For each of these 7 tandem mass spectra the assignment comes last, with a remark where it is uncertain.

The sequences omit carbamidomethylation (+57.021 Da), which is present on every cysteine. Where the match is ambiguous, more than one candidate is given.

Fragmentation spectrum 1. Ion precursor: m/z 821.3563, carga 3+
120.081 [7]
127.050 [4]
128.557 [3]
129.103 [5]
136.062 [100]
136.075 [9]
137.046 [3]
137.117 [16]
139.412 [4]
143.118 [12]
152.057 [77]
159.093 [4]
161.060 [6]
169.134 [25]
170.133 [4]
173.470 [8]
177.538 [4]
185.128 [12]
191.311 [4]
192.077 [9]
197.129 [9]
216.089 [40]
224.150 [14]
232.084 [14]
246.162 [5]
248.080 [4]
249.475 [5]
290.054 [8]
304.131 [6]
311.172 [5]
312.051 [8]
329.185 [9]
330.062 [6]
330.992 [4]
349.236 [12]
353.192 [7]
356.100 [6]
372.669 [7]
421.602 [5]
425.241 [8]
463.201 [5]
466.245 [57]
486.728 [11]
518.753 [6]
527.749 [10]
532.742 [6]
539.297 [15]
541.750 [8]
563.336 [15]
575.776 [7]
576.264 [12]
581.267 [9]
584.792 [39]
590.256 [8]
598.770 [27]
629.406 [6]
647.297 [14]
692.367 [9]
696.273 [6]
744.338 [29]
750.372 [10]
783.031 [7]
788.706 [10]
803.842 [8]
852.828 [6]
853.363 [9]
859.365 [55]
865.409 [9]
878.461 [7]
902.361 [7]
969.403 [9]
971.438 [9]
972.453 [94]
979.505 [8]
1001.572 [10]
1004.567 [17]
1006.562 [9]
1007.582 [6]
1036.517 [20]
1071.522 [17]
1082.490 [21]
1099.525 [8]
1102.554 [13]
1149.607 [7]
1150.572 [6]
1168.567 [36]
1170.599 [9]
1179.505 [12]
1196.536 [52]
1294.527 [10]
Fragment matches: 185.128 -> y1; 329.185 -> y3; 466.245 -> y4; 581.267 -> y5; 744.338 -> y6; 372.669 -> y6++; 859.365 -> y7; 972.453 -> y8; 486.728 -> y8++; 1071.522 -> y9; 1168.567 -> y10; 584.792 -> y10++; 783.031 -> y20+++; 1294.527 -> b11; 696.273 -> b12++; 311.172 -> y3-H2O; 527.749 -> y9-NH3++; 1150.572 -> y10-H2O; 575.776 -> y10-H2O++; 969.403 -> b9-H3PO4; 1082.490 -> b10-H3PO4; 541.750 -> b10-H3PO4++; 1196.536 -> b11-H3PO4; 598.770 -> b11-H3PO4++; 647.297 -> b12-H3PO4++; 788.706 -> precursor-H3PO4+++; 169.134 -> internal PV-CO; 197.129 -> internal PV; 425.241 -> internal PVLD; 120.081 -> Imm-F; 136.075 -> Imm-Y
Sequences that fit:
1. DS(+79.97)FDDR(+10.01)GPSLNPVLDYDHGSR(+10.01) [65%]
2. DSFDDR(+10.01)GPS(+79.97)LNPVLDYDHGSR(+10.01) [30%]
The doubt is over which residue is modified.

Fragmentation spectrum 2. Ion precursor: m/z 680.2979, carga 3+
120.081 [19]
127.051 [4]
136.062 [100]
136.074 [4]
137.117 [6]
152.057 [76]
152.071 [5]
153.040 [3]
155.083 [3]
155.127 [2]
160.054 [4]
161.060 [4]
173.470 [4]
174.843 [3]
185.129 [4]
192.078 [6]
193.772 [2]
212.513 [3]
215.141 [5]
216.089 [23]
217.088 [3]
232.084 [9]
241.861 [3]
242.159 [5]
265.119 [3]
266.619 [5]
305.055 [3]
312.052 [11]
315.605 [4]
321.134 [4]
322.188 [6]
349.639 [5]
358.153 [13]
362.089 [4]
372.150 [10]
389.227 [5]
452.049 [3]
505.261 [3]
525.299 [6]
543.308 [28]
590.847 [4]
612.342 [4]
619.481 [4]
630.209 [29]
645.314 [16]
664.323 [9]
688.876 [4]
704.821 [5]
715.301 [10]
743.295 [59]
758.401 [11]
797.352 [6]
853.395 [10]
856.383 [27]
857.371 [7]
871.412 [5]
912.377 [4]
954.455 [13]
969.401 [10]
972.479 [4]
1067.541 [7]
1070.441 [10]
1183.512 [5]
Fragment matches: 155.127 -> y1; 242.159 -> y2; 389.227 -> y3; 543.308 -> y5; 797.352 -> y7; 912.377 -> y8; 969.401 -> y9; 1070.441 -> y10; 1183.512 -> y11; 362.089 -> b3; 630.209 -> b6; 315.605 -> b6++; 743.295 -> b7; 372.150 -> b7++; 856.383 -> b8; 137.117 -> y1-H2O; 525.299 -> y5-H2O; 612.342 -> y6-H3PO4; 871.412 -> y9-H3PO4; 972.479 -> y10-H3PO4; 321.134 -> b4-H3PO4; 266.619 -> b6-H3PO4++; 645.314 -> b7-H3PO4; 758.401 -> b8-H3PO4; 715.301 -> a7; 155.083 -> internal GP; 215.141 -> internal LT; 120.081 -> Imm-F
Sequences that fit:
1. HGS(+79.97)GPNIILTGDSS(+79.97)PGFSK(+8.01) [90%]
2. HGS(+79.97)GPNIILTGDS(+79.97)SPGFSK(+8.01) [5%]
The doubt is over which residue is modified.
Elemental formula: C75[13C]6H129N21[15N]2O34P2
Theoretical neutral mass: 2037.8690 Da

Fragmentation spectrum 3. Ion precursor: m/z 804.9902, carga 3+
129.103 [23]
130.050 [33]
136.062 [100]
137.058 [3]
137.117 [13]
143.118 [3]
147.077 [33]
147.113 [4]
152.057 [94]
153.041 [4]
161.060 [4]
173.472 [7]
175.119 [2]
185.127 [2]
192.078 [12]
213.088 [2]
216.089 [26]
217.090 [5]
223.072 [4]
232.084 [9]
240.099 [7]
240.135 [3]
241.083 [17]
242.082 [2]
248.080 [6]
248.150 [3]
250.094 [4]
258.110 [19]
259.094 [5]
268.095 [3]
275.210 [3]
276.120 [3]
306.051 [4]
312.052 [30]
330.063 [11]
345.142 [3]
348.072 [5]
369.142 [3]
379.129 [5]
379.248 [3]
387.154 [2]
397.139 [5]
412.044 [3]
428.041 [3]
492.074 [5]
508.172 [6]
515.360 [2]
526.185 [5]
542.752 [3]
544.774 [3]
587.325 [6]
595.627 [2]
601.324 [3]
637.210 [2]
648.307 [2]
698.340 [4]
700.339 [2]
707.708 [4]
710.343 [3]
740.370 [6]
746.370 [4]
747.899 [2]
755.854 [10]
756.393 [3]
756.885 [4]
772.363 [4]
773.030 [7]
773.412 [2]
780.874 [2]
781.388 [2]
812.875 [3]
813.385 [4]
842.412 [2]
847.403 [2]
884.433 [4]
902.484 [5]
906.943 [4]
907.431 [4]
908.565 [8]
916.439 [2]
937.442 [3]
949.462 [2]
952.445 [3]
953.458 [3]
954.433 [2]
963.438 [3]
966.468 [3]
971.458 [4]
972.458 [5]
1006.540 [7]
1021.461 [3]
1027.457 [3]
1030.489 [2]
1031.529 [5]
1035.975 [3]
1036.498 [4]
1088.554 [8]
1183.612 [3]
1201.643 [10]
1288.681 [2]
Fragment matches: 147.077 -> y1; 276.120 -> y2; 379.248 -> b3; 515.360 -> b4; 902.484 -> b7; 1031.529 -> b8; 1088.554 -> b9; 544.774 -> b9++; 1201.643 -> b10; 601.324 -> b10++; 1288.681 -> b11; 773.412 -> b13++; 130.050 -> y1-NH3; 258.110 -> y2-H2O; 259.094 -> y2-NH3; 387.154 -> y3-H2O; 1183.612 -> b10-H2O; 700.339 -> b12-NH3++
Sequences that fit:
1. K(+8.01)LEK(+8.01)EEEEGISQES(+79.97)S(+79.97)EEEQ [40%]
2. K(+8.01)LEK(+8.01)EEEEGIS(+79.97)QES(+79.97)SEEEQ [30%]
3. K(+8.01)LEK(+8.01)EEEEGIS(+79.97)QESS(+79.97)EEEQ [30%]
The doubt is over which residue is modified.

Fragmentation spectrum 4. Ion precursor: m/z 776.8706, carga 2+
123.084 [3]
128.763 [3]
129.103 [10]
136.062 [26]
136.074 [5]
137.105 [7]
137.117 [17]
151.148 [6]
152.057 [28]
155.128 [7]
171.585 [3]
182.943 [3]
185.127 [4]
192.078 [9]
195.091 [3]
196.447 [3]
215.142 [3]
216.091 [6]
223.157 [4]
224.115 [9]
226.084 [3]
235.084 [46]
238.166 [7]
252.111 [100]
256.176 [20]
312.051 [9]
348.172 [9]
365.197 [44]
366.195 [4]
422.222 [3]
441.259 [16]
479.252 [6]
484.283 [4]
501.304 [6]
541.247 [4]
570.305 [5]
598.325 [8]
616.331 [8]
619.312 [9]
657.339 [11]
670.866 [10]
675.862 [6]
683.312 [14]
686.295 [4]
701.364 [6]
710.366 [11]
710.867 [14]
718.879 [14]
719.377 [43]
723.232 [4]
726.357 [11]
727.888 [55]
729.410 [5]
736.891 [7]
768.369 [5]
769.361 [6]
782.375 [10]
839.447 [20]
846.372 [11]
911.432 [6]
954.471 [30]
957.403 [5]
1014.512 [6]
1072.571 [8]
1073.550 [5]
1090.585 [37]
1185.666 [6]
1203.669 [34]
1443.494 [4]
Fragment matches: 155.128 -> y1; 256.176 -> y2; 441.259 -> y4; 570.305 -> y5; 657.339 -> y6; 252.111 -> b2; 365.197 -> b3; 501.304 -> b4; 616.331 -> b5; 729.410 -> b6; 137.117 -> y1-H2O; 238.166 -> y2-H2O; 726.357 -> y7-H3PO4; 839.447 -> y8-H3PO4; 954.471 -> y9-H3PO4; 1090.585 -> y10-H3PO4; 1203.669 -> y11-H3PO4; 670.866 -> y12-H3PO4++; 235.084 -> b2-NH3; 348.172 -> b3-NH3; 484.283 -> b4-NH3; 598.325 -> b5-H2O; 1014.512 -> b9-H3PO4; 224.115 -> a2; 727.888 -> precursor-H3PO4++; 768.369 -> precursor-NH3++; 366.195 -> b3 iso1
Sequences that fit:
1. NHLK(+8.01)DLS(+79.97)SEGQTK(+8.01) [95%]
Elemental formula: C48[13C]12H102N15[15N]4O26P
Theoretical neutral mass: 1551.7265 Da

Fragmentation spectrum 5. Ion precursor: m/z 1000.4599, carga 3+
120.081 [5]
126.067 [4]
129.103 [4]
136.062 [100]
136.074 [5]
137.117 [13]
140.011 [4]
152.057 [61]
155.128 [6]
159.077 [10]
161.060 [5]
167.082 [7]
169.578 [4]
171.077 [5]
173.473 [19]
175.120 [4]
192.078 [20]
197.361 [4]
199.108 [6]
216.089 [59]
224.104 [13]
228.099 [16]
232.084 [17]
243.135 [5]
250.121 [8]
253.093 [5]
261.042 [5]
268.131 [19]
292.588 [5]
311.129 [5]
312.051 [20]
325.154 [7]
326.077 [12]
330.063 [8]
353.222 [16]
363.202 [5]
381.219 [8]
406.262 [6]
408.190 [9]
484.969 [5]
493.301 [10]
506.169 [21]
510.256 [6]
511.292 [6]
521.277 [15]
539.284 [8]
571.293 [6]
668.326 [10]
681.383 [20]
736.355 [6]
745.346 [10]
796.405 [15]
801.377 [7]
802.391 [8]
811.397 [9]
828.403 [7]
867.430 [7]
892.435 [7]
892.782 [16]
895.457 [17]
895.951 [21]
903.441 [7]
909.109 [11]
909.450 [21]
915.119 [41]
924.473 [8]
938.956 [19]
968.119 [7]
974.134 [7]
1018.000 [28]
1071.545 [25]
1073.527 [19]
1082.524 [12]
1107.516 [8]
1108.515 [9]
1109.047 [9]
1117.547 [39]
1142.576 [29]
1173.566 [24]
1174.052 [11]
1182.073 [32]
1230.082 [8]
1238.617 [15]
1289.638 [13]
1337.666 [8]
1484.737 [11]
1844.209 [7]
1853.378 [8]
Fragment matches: 155.128 -> y1; 406.262 -> y3; 493.301 -> y4; 681.383 -> y6; 796.405 -> y7; 924.473 -> y8; 1071.545 -> y9; 1142.576 -> y10; 1484.737 -> y13; 811.397 -> y14++; 895.457 -> y16++; 938.956 -> y17++; 1018.000 -> y19++; 1117.547 -> y21++; 1182.073 -> y22++; 1238.617 -> y23++; 1337.666 -> y25++; 159.077 -> b2; 326.077 -> b3; 137.117 -> y1-H2O; 802.391 -> y14-H2O++; 1073.527 -> y20-NH3++; 1109.047 -> y21-NH3++; 1173.566 -> y22-NH3++; 1230.082 -> y23-NH3++; 228.099 -> b3-H3PO4; 325.154 -> b4-H3PO4; 506.169 -> b5-H2O; 539.284 -> b6-H3PO4; 668.326 -> b7-H3PO4; 867.430 -> b9-H3PO4; 120.081 -> Imm-F; 895.951 -> y16++ iso1; 1174.052 -> y22-NH3++ iso1
Sequences that fit:
1. SAS(+79.97)PTIEAQGTSPAHDNIAFQDSTSK(+8.01)DK(+8.01) [95%]
Elemental formula: C109[13C]12H192N31[15N]4O51P
Theoretical neutral mass: 2998.3528 Da

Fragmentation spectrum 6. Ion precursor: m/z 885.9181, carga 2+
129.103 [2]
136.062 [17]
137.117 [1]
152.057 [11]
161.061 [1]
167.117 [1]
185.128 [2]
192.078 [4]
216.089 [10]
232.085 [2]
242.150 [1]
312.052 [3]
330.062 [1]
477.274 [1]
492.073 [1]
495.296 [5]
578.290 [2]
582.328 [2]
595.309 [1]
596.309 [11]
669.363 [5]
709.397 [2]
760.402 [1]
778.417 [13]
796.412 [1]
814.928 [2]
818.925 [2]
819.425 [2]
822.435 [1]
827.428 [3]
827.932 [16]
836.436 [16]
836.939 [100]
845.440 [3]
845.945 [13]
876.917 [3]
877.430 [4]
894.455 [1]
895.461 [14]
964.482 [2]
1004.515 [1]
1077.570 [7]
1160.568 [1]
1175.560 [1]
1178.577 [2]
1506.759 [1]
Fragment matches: 185.128 -> y1; 242.150 -> y2; 495.296 -> y5; 582.328 -> y6; 669.363 -> y7; 895.461 -> y9; 1175.560 -> y11; 596.309 -> b5; 709.397 -> b6; 167.117 -> y1-H2O; 964.482 -> y10-H3PO4; 1077.570 -> y11-H3PO4; 1506.759 -> y15-H3PO4; 578.290 -> b5-H2O; 778.417 -> b7-H3PO4; 1004.515 -> b9-H3PO4; 1178.577 -> b11-H3PO4; 836.939 -> precursor-H3PO4++; 876.917 -> precursor-H2O++; 877.430 -> precursor-NH3++
Sequences that fit:
1. R(+10.01)VTNDIS(+79.97)PESSPGVGR(+10.01) [99%]
Elemental formula: C56[13C]12H116N15[15N]8O29P
Theoretical neutral mass: 1769.8212 Da

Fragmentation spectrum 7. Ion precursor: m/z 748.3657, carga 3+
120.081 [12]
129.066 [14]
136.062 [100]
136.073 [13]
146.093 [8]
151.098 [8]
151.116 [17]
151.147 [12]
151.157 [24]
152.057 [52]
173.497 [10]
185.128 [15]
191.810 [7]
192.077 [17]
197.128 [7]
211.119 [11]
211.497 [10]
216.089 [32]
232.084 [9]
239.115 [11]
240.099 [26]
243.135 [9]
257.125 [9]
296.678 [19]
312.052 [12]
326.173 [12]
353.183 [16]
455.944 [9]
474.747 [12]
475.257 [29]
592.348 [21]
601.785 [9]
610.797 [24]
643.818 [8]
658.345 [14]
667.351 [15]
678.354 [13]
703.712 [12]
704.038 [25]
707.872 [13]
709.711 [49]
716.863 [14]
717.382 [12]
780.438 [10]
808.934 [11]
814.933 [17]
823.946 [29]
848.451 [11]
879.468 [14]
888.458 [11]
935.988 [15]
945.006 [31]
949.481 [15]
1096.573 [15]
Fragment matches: 185.128 -> y1; 592.348 -> y5; 296.678 -> y5++; 475.257 -> y8++; 257.125 -> b2; 610.797 -> y11-H3PO4++; 716.863 -> y13-H3PO4++; 823.946 -> y15-H3PO4++; 888.458 -> y16-H3PO4++; 945.006 -> y17-H3PO4++; 239.115 -> b2-H2O; 240.099 -> b2-NH3; 353.183 -> b3-NH3
Sequences that fit:
1. QQLETLVLS(+79.97)SDLEDGSPR(+10.01)R(+10.01) [55%]
2. QQLETLVLSS(+79.97)DLEDGSPR(+10.01)R(+10.01) [40%]
The doubt is over which residue is modified.

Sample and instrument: Species sampled: Homo sapiens. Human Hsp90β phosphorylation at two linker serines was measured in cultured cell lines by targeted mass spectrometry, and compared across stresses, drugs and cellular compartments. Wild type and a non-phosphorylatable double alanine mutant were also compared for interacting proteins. Spectra from Orbitrap Fusion.